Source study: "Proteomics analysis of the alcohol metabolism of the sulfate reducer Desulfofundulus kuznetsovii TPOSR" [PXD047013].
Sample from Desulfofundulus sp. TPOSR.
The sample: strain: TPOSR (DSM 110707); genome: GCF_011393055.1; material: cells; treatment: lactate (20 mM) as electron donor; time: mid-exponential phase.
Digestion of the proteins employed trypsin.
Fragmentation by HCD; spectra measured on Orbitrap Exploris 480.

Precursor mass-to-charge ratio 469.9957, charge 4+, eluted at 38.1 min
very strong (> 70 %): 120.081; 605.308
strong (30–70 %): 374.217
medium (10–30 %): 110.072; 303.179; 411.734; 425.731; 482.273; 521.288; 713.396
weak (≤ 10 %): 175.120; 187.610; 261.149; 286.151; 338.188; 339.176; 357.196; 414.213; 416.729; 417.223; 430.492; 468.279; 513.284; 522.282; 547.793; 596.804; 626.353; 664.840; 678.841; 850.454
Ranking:
* REQVISHLMDFFAQR, 0.99
Modified residues: none
Chemical formula: C83H129N25O23S
Precursor mass error: +6.5 ppm
Explained intensity: 91%
Bond coverage: 13 of 14
Neutral mass: 1875.954 Da
Explained peaks:
110.07 Imm-H
120.08 Imm-F
175.12 y1
187.61 y3++
261.15 y4++
286.15 b2
303.18 y2
357.20 b6++
374.22 y3
414.21 b3
416.73 b7-H2O++
417.22 b7-NH3++
425.73 b7++
482.27 b8++
513.28 b4
521.29 y4
547.79 b9++
596.80 b10-NH3++
605.31 b10++
626.35 b5
678.84 b11++
713.40 b6
850.45 b7